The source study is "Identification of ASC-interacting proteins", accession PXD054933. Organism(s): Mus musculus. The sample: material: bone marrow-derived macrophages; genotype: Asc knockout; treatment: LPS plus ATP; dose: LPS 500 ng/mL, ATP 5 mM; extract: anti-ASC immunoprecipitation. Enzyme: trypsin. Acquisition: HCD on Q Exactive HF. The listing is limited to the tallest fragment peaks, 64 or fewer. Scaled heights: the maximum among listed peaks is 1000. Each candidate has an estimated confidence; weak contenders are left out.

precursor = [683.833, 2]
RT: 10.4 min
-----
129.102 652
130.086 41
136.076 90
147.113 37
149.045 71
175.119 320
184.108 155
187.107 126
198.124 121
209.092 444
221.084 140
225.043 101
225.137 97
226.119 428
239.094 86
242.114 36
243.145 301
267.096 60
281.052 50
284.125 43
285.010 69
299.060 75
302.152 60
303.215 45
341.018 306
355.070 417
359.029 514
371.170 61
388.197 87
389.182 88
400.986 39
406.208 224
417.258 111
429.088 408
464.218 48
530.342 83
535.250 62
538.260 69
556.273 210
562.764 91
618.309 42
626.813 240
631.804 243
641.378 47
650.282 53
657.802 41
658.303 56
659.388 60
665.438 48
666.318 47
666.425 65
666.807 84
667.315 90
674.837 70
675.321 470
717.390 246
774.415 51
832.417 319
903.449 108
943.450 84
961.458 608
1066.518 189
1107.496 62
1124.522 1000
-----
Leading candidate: none found
Precursor neutral mass: 1365.651 Da